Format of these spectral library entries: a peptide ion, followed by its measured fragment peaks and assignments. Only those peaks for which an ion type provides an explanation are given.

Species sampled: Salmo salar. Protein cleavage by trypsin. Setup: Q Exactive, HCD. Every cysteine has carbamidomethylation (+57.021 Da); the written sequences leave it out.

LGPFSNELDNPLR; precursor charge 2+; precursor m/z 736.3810
120.081  25 <immonium F>
127.087  20 <GP-CO internal>
155.082  31 <GP internal>
175.119  34 <y1>
211.143  6 <PL internal>
217.134  100 <PF-CO internal>
244.093  11 <NE internal>
245.128  26 <PF internal>
268.165  14 <b3>
302.151  12 <GPF internal>
314.149  8 <PFS-H2O internal>
332.161  15 <PFS internal>
368.229  10 <y3-NH3>
385.255  41 <y3>
389.182  6 <GPFS internal>
499.298  68 <y4>
614.321  33 <y5>
642.323  21 <y11-H2O²⁺>
642.811  10 <y11-NH3²⁺>
651.326  29 <y11²⁺>
679.832  10 <y12²⁺>
727.406  43 <y6>
856.454  27 <y7>
970.498  52 <y8>
1039.507  11 <y9-H2O>
1040.489  10 <y9-NH3>
1057.529  88 <y9>
1204.577  17 <y10>
Match probability: 0.99

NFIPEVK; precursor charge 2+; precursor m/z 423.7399
120.081  52 <immonium F>
129.102  25 <y1-H2O>
130.086  12 <y1-NH3>
147.113  24 <y1>
199.107  8 <PE-CO internal>
211.143  5 <IP internal>
227.102  42 <PE internal>
228.170  7 <y2-H2O>
234.123  86 <a2>
236.642  7 <y4²⁺>
245.092  7 <b2-NH3>
246.181  62 <y2>
262.118  22 <b2>
326.171  26 <PEV internal>
340.187  8 <IPE internal>
357.215  8 <y3-H2O>
375.198  8 <b3>
439.254  6 <IPEV internal>
472.276  100 <y4>
567.347  4 <y5-H2O>
585.360  24 <y5>
Match probability: 0.95

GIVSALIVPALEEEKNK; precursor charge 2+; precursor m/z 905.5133
129.103  17 <y1-H2O>
143.118  22 <a2>
147.113  11 <y1>
169.097  10 <PA internal>
171.113  35 <b2>
187.108  10 <VS internal>
227.175  13 <LI internal>
270.182  15 <b3>
272.160  19 <SAL internal>
371.229  14 <IVSA internal>
385.242  17 <SALI internal>
400.256  11 <a5>
410.240  25 <b5-H2O>
411.224  10 <PALE internal>
428.251  27 <b5>
513.338  14 <a6>
523.321  17 <b6-H2O>
540.265  10 <PALEE internal>
541.335  37 <b6>
647.331  11 <y5>
669.306  12 <PALEEE internal>
1057.554  100 <y9>
1156.617  46 <y10>
1269.709  27 <y11>
Match probability: 0.90